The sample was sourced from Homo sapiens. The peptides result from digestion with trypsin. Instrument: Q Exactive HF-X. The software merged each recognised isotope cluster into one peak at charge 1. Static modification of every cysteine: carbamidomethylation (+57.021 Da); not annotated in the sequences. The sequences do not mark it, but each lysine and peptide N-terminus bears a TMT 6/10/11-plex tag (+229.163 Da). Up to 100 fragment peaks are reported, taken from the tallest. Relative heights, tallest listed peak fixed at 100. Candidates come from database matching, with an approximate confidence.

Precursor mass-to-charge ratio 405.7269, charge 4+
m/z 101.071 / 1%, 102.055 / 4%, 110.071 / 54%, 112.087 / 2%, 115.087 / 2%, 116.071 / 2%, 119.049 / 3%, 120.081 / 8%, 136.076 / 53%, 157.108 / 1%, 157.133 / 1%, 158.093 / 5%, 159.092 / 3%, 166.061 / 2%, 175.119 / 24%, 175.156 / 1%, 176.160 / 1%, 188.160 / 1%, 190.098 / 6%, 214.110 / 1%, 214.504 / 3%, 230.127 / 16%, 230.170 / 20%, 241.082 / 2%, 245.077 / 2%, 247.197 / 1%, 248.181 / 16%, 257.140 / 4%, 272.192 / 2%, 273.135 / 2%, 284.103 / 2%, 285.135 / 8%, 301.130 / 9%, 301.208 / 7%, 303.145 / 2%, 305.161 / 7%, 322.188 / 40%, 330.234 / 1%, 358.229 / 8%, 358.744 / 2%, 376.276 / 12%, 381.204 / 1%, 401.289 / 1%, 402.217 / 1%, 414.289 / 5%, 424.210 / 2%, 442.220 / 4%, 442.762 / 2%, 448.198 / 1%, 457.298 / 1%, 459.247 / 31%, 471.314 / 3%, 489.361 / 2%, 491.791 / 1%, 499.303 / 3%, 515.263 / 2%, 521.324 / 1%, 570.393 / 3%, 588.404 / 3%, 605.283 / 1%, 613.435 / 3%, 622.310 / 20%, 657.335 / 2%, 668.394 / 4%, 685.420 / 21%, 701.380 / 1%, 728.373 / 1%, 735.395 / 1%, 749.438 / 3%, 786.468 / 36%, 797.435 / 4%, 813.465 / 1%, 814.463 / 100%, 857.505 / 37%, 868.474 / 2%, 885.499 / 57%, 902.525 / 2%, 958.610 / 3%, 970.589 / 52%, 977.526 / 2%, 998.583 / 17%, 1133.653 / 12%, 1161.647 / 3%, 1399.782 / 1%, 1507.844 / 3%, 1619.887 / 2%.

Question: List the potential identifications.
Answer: AIRDEAIYHFR (confident, 99%)

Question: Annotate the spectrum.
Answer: 175.12 [y1], 322.19 [y2], 459.25 [y3], 230.13 [y3^2+], 622.31 [y4], 735.40 [y5], 301.21 [b1], 414.29 [b2], 570.39 [b3], 685.42 [b4], 814.46 [b5], 885.50 [b6], 998.58 [b7], 1161.65 [b8], 157.11 [y1-H2O], 158.09 [y1-NH3], 305.16 [y2-NH3], 442.22 [y3-NH3], 605.28 [y4-NH3], 303.15 [y4-NH3^2+], 668.39 [b4-NH3], 797.44 [b5-NH3], 868.47 [b6-NH3], 786.47 [a5], 857.51 [a6], 970.59 [a7], 1133.65 [a8], 1619.89 [prec], 245.08 [int DE], 257.14 [int HF-CO], 273.14 [int YH-CO], 285.14 [int HF], 301.13 [int YH], 448.20 [int YHF], 102.06 [Imm-E], 110.07 [Imm-H], 112.09 [Imm-R-NH3], 120.08 [Imm-F], 136.08 [Imm-Y], 230.17 [cleaved tag]

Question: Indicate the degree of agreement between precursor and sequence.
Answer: Using the theoretical m/z of 405.7268, one obtains an error of +0.1 ppm.

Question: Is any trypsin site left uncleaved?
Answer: The count is 1, after R3.

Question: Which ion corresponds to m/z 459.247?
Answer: It is y3 at m/z 459.247: the last 3 residues (HFR), charge 1+.